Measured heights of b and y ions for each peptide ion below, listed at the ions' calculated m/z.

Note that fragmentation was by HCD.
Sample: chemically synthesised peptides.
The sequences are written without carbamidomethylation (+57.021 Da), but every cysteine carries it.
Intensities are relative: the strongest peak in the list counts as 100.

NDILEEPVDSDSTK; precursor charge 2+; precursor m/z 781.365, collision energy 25
147.113	1	y1
230.077	41	b2
248.160	1	y2
335.193	3	y3
343.161	100	b3
424.703	1	y8(2+)
450.219	2	y4
456.245	23	b4
489.225	1	y9(2+)
537.251	6	y5
553.746	1	y10(2+)
585.288	16	b5
610.288	3	y11(2+)
652.278	7	y6
666.830	7	y12(2+)
714.330	14	b6
724.344	1	y13(2+)
751.347	2	y7
811.383	1	b7
848.400	84	y8
910.452	1	b8
977.442	40	y9
1025.479	1	b9
1106.485	60	y10
1112.511	1	b10
1219.569	62	y11
1227.538	1	b11
1332.653	6	y12
1447.680	1	y13

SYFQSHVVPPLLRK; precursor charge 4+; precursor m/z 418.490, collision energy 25
147.113	7	y1
208.653	1	y3(2+)
251.103	14	b2
303.214	2	y2
313.721	7	y5(2+)
353.566	1	y9(3+)
362.247	100	y6(2+)
382.577	3	y10(3+)
411.782	2	y7(2+)
416.298	13	y3
425.198	2	b7(2+)
425.263	3	y11(3+)
461.316	1	y8(2+)
474.286	46	y12(3+)
474.732	2	b8(2+)
523.259	1	b9(2+)
528.640	1	y13(3+)
529.382	12	y4
529.845	4	y9(2+)
573.361	13	y10(2+)
626.435	43	y5
637.391	7	y11(2+)
710.925	2	y12(2+)
723.488	50	y6
822.556	4	y7
849.389	2	b7
921.624	2	y8
948.457	1	b8

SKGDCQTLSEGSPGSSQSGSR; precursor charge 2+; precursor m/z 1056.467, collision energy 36
175.119	14	y1
216.134	15	b2
319.172	14	y3
388.183	22	b4
621.295	9	y6
676.272	9	b6
765.349	9	y8
777.320	11	b7
862.401	100	y9
890.404	9	b8
1006.455	70	y11
1135.497	32	y12
1222.529	89	y13
1335.614	33	y14
1436.661	17	y15

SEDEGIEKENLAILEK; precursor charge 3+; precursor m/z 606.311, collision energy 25
147.113	2	y1
217.082	29	b2
276.155	3	y2
287.184	1	y5(2+)
332.109	9	b3
343.726	1	y6(2+)
389.239	4	y3
400.747	1	y7(2+)
461.151	4	b4
502.324	4	y4
509.222	1	b9(2+)
518.173	1	b5
529.316	3	y9(2+)
566.244	2	b10(2+)
573.361	10	y5
593.838	9	y10(2+)
622.786	2	b11(2+)
631.257	1	b6
650.380	5	y11(2+)
658.304	1	b12(2+)
678.890	34	y12(2+)
686.445	3	y6
714.846	1	b13(2+)
743.412	19	y13(2+)
760.300	1	b7
800.488	3	y7
800.925	100	y14(2+)
865.446	5	y15(2+)
929.530	2	y8
1017.437	1	b9
1057.625	1	y9
1131.480	2	b10
1186.668	1	y10
1244.564	1	b11
1315.601	1	b12

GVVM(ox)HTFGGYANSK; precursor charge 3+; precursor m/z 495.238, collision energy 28
147.113	3	y1
157.097	27	b2
234.145	7	y2
256.166	2	b3
291.648	4	y5(2+)
348.188	8	y3
348.669	1	y7(2+)
394.692	1	b7(2+)
403.201	1	b4
419.225	17	y4
422.203	1	y8(2+)
472.727	1	y9(2+)
540.260	1	b5
541.257	41	y10(2+)
582.288	8	y5
614.774	39	y11(2+)
639.310	11	y6
641.308	4	b6
664.309	100	y12(2+)
696.331	43	y7
713.843	1	y13(2+)
788.376	3	b7
843.400	19	y8
845.397	1	b8
902.419	2	b9
944.447	15	y9
1081.506	15	y10

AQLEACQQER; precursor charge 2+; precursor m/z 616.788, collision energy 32
175.119	9	y1
200.103	87	b2
304.162	5	y2
313.187	15	b3
360.658	1	y5(2+)
396.177	3	y6(2+)
432.220	8	y3
442.230	4	b4
513.267	1	b5
517.240	5	y8(2+)
560.279	12	y4
720.309	31	y5
791.346	69	y6
920.389	72	y7
1033.473	100	y8

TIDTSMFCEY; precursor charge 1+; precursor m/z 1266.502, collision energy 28
182.081	5	y1
215.139	23	b2
311.124	10	y2
330.166	40	b3
431.214	26	b4
471.154	100	y3
518.246	19	b5
618.223	58	y4
649.286	49	b6
749.263	22	y5
796.355	49	b7
836.295	11	y6
937.343	8	y7
956.385	19	b8
1052.370	8	y8

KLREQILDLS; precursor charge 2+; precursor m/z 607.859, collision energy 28
106.050	1	y1
219.134	9	y2
242.186	1	b2
328.198	1	b5(2+)
334.161	2	y3
384.740	9	b6(2+)
398.287	1	b3
441.282	17	b7(2+)
447.245	1	y4
498.795	100	b8(2+)
527.330	1	b4
555.338	46	b9(2+)
560.329	1	y5
655.389	3	b5
688.388	1	y6
768.473	7	b6
881.557	7	b7
973.531	1	y8
996.584	16	b8
1086.615	1	y9
1109.668	1	b9

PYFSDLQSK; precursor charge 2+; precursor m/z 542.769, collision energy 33
147.113	35	y1
234.145	16	y2
261.123	65	b2
362.203	15	y3
408.192	8	b3
475.287	22	y4
495.224	4	b4
590.314	15	y5
610.251	8	b5
677.346	49	y6
824.415	100	y7
987.478	56	y8

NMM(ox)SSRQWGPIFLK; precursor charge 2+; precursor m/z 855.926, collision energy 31
147.113	78	y1
246.091	14	b2
260.197	81	y2
407.265	100	y3
547.729	20	b9(2+)
596.255	68	b10(2+)
617.402	18	y5
652.797	16	b11(2+)
674.424	17	y6
1037.429	23	b8
1094.451	54	b9
1304.587	47	b11

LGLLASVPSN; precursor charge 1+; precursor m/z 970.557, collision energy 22
284.197	1	b3
317.146	20	y3
397.281	2	b4
416.214	7	y4
468.318	10	b5
503.246	5	y5
555.350	6	b6
574.283	4	y6
654.419	100	b7
687.367	2	y7
751.471	1	b8
800.451	1	y8
838.503	2	b9